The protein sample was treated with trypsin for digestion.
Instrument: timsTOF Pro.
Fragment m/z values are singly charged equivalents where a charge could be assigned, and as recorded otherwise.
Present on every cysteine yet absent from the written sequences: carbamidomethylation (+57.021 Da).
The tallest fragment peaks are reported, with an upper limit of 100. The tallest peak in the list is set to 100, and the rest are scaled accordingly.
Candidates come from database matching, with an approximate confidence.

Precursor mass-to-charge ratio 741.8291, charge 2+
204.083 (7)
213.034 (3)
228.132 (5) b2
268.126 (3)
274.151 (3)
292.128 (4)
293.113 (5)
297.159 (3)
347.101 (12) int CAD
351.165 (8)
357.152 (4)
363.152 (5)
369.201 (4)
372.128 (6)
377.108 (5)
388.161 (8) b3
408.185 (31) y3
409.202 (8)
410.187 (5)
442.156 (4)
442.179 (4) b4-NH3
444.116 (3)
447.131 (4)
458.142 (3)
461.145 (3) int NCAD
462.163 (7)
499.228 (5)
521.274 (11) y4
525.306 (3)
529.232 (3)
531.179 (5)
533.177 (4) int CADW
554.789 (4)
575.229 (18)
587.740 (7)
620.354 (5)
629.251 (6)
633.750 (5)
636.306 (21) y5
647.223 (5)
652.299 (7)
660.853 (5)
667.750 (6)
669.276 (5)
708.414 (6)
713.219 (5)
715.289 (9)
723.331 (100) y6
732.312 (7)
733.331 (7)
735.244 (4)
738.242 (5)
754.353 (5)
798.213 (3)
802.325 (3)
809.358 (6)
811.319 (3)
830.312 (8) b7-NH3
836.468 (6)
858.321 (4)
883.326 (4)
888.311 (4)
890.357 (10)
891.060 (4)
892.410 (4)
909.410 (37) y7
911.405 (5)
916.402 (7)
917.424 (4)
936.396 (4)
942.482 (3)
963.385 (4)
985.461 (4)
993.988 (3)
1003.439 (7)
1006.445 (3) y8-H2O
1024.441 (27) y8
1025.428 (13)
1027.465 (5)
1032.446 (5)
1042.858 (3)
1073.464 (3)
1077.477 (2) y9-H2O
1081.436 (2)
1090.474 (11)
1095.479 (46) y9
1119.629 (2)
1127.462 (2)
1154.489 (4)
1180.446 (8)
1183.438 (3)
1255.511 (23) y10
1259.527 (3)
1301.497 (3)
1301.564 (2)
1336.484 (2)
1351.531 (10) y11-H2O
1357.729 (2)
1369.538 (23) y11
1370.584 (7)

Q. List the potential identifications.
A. INCADWSDICTK
Match confidence: highly likely, 90%

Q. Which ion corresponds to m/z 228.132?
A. The identity of the m/z 228.132 peak is b2: the first 2 residues (IN), charge 1+.

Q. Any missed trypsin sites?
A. There are none.

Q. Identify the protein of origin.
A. Thioredoxin domain-containing protein 16 (Txndc16, Q7TN22), residues 448 to 459.

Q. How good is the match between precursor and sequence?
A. The calculated m/z is 741.8212, so the error is +10.6 ppm.